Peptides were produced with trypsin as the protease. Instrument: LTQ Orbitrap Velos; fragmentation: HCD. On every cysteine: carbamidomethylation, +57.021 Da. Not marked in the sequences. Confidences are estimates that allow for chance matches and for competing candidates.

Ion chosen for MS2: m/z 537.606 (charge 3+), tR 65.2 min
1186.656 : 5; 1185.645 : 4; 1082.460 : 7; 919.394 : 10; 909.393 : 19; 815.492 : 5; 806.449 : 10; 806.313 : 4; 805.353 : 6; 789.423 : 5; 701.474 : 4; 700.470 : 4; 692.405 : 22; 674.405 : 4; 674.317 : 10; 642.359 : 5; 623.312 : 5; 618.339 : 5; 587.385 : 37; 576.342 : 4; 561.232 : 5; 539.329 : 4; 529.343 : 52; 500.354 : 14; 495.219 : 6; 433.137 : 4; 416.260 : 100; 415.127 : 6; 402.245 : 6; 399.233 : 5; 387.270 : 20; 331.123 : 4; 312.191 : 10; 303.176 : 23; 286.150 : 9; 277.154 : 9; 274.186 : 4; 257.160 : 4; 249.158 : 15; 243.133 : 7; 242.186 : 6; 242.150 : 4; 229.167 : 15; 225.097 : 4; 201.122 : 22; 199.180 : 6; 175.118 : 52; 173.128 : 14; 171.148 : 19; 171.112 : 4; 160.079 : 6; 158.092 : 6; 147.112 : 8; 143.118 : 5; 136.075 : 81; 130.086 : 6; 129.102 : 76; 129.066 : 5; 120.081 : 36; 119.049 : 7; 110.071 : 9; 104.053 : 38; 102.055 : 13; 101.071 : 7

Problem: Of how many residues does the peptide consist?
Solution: 13 residues in total.

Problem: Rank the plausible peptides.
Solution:
1. IKEGMDMNYIIQR - 98%

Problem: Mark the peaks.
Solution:
| m/z | ion |
|---|---|
| 101.07 | imm Q |
| 102.06 | imm E |
| 104.05 | imm M |
| 136.08 | imm Y |
| 158.09 | y1-NH3 |
| 175.12 | y1 |
| 242.15 | internal IQ |
| 242.19 | b2 |
| 249.16 | internal YI-CO |
| 277.15 | internal YI |
| 286.15 | y2-NH3 |
| 303.18 | y2 |
| 399.23 | y3-NH3 |
| 416.26 | y3 |
| 433.14 | internal EGMD |
| 529.34 | y4 |
| 674.32 | b6 |
| 692.41 | y5 |
| 789.42 | y6-NH3 |
| 805.35 | b7 |
| 806.45 | y6 |
| 919.39 | b8 |
| 1082.46 | b9 |

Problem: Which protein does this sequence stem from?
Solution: SAP30-binding protein (SAP30BP, Q9UHR5), residues 143 to 155.